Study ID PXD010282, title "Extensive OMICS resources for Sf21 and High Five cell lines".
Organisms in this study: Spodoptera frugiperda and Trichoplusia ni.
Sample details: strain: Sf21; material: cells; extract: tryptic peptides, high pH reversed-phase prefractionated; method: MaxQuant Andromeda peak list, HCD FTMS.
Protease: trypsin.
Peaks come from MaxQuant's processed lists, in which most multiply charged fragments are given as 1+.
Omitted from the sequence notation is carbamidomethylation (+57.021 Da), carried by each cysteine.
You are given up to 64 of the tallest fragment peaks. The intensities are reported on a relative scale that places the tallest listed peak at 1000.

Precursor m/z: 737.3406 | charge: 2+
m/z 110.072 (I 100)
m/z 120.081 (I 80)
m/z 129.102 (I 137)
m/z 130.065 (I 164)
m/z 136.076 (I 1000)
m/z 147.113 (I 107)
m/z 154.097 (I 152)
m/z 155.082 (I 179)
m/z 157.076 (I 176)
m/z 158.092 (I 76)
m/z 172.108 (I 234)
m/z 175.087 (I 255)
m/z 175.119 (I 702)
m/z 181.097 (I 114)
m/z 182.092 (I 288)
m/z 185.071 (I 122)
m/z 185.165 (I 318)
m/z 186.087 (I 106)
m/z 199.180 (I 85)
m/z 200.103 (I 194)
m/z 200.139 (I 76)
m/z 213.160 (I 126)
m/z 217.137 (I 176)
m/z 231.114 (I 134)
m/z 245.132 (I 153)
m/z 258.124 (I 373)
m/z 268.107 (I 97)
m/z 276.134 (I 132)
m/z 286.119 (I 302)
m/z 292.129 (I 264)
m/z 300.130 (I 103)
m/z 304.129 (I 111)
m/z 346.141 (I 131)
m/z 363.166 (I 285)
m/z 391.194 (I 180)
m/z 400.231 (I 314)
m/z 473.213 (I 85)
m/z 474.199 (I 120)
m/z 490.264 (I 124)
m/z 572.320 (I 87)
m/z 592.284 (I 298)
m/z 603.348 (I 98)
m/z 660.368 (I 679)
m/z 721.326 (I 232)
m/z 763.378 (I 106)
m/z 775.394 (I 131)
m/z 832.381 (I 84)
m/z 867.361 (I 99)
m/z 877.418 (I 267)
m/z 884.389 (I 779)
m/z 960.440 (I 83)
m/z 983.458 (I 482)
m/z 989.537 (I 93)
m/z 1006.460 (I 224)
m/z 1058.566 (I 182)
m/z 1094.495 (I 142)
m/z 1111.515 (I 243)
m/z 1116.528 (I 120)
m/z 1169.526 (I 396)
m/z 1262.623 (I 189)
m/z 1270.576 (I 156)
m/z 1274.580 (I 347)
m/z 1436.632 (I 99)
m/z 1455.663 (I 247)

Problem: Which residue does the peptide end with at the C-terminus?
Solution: R, arginine.

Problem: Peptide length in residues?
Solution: It contains 12 residues.

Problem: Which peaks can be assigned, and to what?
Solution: 175.12 [y_1], 592.28 [y_5], 721.33 [y_6], 884.39 [y_7], 983.46 [y_8], 1111.52 [y_9], 1274.58 [y_10], 200.10 [b_2], 363.17 [b_3], 158.09 [y_1-NH3], 867.36 [y_7-NH3], 1094.50 [y_9-NH3], 182.09 [b_2-H2O], 346.14 [b_3-NH3], 473.21 [b_4-H2O], 474.20 [b_4-NH3], 172.11 [a_2], 292.13 [internal-YQ], 136.08 [immonium Y]

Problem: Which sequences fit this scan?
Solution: QAYQVYESSGWR (secure)

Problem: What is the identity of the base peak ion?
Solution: The ion immonium Y gives the peak at m/z 136.076; it corresponds to the immonium ion of tyrosine.

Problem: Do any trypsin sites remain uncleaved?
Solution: No missed cleavages.